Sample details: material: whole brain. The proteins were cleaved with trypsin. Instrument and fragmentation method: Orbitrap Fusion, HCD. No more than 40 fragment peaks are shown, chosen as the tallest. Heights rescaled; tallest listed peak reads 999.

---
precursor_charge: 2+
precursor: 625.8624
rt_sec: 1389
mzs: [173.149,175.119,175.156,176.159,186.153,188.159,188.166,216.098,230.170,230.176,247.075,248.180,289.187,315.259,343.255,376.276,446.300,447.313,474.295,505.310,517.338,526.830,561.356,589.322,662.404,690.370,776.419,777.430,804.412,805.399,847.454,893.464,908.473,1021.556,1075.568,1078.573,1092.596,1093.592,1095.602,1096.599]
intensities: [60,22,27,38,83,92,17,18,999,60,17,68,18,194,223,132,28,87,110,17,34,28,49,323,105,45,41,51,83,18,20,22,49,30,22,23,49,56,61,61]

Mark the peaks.
376.276 -> y1 +K[TMT6plex], 447.313 -> y2 +A, 561.356 -> y3 +N, 662.404 -> y4 +T, 777.430 -> y5 +D, 908.473 -> y6 +M, 343.255 -> b1 +[TMT6plex]-L, 474.295 -> b2 +M, 589.322 -> b3 +D, 690.370 -> b4 +T, 804.412 -> b5 +N, 315.259 -> a1, 446.300 -> a2, 776.419 -> a5, 216.098 -> TN internal, 247.075 -> MD internal, 230.170 -> cleaved tag

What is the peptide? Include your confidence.
[TMT6plex]-LMDTNAK[TMT6plex]
Confidence in the match: 99%
Other candidates: n/a

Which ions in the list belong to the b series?
b1, b2, b3, b4 and b5.

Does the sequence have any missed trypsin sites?
Missed cleavages: none.

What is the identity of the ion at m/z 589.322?
m/z 589.322 is labelled b3, which refers to the first 3 residues (LMD), charge 1+.